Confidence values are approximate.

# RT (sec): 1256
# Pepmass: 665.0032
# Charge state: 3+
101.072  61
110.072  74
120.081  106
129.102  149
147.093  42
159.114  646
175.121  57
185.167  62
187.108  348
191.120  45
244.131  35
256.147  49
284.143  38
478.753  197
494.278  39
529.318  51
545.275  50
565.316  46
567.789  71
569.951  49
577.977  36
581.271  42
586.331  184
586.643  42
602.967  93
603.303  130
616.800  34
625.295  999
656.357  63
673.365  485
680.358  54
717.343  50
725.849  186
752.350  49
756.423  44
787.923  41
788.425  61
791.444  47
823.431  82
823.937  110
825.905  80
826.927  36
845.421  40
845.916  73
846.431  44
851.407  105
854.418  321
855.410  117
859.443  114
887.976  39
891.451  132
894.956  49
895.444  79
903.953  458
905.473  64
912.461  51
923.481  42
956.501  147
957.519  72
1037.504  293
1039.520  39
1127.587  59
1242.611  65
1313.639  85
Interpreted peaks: 529.318 is y4 | 586.331 is y5 +G | 673.365 is y6 +S | 859.443 is y7 +W | 956.501 is y8 +P | 478.753 is y8^2+ | 1313.639 is y12 | 725.849 is y13^2+ +H | 825.905 is y15^2+ +SL | 854.418 is y16^2+ +G | 569.951 is y16^3+ | 903.953 is y17^2+ +V | 602.967 is y17^3+ | 187.108 is b2 +SV | 1037.504 is b11 | 567.789 is b12^2+ +P | 129.102 is y1-H2O | 717.343 is y13-NH3^2+ | 845.421 is y16-H2O^2+ | 894.956 is y17-H2O^2+ | 895.444 is y17-NH3^2+ | 159.114 is a2 | 244.131 is int(VGS) | 256.147 is int(PW-CO) | 284.143 is int(PW) | 110.072 is immonium H | 603.303 is y17^3+ isotope | 845.916 is y16-H2O^2+ isotope
Rank 1: SVVGSLHAN(+0.98)GNPWSGPREK (prob. 75%) / SVVGSLHANGN(+0.98)PWSGPREK (prob. 20%)
The peaks do not settle the modification site.

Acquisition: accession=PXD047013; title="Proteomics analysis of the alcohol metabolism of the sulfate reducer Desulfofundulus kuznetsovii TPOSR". The analysed material came from Desulfofundulus sp. TPOSR. Conditions of this sample: strain: TPOSR (DSM 110707); genome: GCF_011393055.1; material: cells; treatment: lactate (20 mM) as electron donor; time: mid-exponential phase. Digestion protease: trypsin. Acquired on Orbitrap Exploris 480 with HCD.